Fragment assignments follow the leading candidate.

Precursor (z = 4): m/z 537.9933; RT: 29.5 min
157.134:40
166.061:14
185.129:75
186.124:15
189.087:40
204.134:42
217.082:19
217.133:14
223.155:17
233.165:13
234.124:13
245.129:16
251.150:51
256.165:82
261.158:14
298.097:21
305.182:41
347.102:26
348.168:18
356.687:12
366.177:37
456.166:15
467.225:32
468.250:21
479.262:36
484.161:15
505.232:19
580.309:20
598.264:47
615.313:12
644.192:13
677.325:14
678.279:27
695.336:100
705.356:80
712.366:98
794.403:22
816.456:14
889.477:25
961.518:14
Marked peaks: y2 +GK = 204.13; y3 +T = 305.18; y4 +Y = 468.25; y5 +F = 615.31; y6 +P = 712.37; y6++ = 356.69; y8++ +C[Carbamidomethyl]H = 505.23; y10++ +GE = 598.26; y11++ +C[Carbamidomethyl] = 678.28; b2 +DT = 217.08; b4 +IH = 467.23; b5 +L = 580.31; b6 +D = 695.34; b6++ = 348.17; b7 +V = 794.40; y2-H2O = 186.12; b6-H2O = 677.33; a2 = 189.09; int PF-CO = 217.13; int IH-CO = 223.16; int PF = 245.13; int IH = 251.15; int C[Carbamidomethyl]H = 298.10; int C[Carbamidomethyl]GE = 347.10; int HLD = 366.18; int IHLD = 479.26; int GEC[Carbamidomethyl]H = 484.16
What it could be:
1. DTIHLDVC[Carbamidomethyl]GEC[Carbamidomethyl]HPFYTGK (99%)
PTMs: carbamidomethylation on C8 and carbamidomethylation on C11; Formula: C93H137N25O30S2; Error: +1.7 ppm; Stretches of unproven order: D1-T2, I3-H4, G9-E10, C11-H12, G17-K18

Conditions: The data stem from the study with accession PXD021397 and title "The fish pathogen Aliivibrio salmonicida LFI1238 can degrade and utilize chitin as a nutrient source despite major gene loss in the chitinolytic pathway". The sample originates from Aliivibrio salmonicida LFI1238. Sample details: strain: LFI1238; medium: minimal medium with 1% beta-chitin as sole carbon source; time: mid-exponential phase. The proteins were cleaved with trypsin. Spectra were acquired by HCD fragmentation; the instrument was Q Exactive.